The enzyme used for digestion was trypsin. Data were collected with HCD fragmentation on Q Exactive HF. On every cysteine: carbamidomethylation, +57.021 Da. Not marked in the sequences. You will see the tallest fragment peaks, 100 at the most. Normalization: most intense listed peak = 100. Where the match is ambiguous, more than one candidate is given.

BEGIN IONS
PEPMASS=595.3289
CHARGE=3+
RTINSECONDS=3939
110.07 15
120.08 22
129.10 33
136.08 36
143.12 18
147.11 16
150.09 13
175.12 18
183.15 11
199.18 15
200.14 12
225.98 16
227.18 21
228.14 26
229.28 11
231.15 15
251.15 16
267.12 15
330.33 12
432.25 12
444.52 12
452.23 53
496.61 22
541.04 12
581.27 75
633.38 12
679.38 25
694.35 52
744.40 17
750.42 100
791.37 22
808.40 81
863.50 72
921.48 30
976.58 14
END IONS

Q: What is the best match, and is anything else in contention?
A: LHSLDLALLNLEGYGR (confidence 0.99)

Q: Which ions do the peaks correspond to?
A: y1 (175.12), y4 (452.23), y5 (581.27), y6 (694.35), y7 (808.40), y8 (921.48), b2 (251.15), b6 (679.38), b7 (750.42), b8 (863.50), b8^2+ (432.25), b9 (976.58), y7-NH3 (791.37), internal LL-CO (199.18), internal LN-CO (200.14), internal LL (227.18), internal LN (228.14), imm. H (110.07), imm. Y (136.08)